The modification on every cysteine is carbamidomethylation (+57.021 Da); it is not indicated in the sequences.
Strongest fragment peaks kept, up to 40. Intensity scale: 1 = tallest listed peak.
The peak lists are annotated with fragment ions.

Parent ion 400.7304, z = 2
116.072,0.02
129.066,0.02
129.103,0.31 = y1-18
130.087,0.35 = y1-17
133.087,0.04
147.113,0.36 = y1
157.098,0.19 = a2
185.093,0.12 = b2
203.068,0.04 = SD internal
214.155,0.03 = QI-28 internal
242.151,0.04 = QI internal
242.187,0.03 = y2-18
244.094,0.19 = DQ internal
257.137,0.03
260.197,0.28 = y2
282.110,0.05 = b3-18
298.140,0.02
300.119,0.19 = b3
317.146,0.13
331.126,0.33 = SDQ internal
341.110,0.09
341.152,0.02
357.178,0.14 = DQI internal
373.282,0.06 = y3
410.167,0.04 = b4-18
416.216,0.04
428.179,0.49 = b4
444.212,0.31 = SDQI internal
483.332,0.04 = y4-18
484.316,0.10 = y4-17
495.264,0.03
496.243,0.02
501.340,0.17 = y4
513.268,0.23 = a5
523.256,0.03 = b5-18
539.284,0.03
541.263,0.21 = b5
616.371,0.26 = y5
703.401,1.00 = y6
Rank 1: PSDQILK
Chance of being right: 0.99
Mods: none; Elemental formula: C35H61N9O12; Monoisotopic mass: 799.4440 Da; Explained intensity: 92%; From protein: Tumor necrosis factor receptor superfamily member 11B (TNFRSF11B, O00300)

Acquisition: Origin (species): Homo sapiens. The sample was digested using trypsin. The fragmentation method was HCD.